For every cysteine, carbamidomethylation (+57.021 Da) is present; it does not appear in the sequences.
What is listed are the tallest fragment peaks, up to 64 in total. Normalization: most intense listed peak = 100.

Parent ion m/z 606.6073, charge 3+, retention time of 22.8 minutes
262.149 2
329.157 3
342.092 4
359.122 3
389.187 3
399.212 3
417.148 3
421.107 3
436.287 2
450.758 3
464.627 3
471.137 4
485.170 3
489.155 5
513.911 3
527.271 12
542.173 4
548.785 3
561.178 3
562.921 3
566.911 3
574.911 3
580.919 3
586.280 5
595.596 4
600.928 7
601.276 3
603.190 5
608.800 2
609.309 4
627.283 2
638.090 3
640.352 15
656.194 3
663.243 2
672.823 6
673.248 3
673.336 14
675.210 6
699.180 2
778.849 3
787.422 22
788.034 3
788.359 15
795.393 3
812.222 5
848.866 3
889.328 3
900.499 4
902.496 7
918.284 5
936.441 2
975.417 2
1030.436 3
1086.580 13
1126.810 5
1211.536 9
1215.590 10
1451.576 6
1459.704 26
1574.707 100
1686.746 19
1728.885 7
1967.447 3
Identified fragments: 262.149 -> y2 | 399.212 -> y3 | 527.271 -> y4 | 640.352 -> y5 | 787.422 -> y6 | 900.499 -> y7 | 450.758 -> y7 2+ | 1086.580 -> y9 | 1215.590 -> y10 | 672.823 -> y11 2+ | 1459.704 -> y12 | 1574.707 -> y13 | 359.122 -> b3 | 603.190 -> b5 | 918.284 -> b8 | 778.849 -> y13-H2O 2+ | 342.092 -> b3-NH3 | 600.928 -> parent-NH3 3+
Best hit: DQDDEEDAIFIQHSR [99%]
Chemical formula: C75H112N22O31; Calculated mass: 1816.7864 Da; Precursor neutral mass: 1816.800 Da; Residues whose order the peaks leave open: D1-Q2, D7-A8, S14-R15

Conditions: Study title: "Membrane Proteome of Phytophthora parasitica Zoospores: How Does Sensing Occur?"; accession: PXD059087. The sample material stems from Phytophthora nicotianae. Conditions of this sample: material: zoospore cell body membrane fraction; time: zoospore stage; medium: V8 liquid medium, then 2% water agar for 7 days, zoospores released in water; extract: membrane-enriched (Mem-PER), SDS-PAGE gel band in-gel tryptic digest. The sample was digested using trypsin. The measurements were made on timsTOF Pro.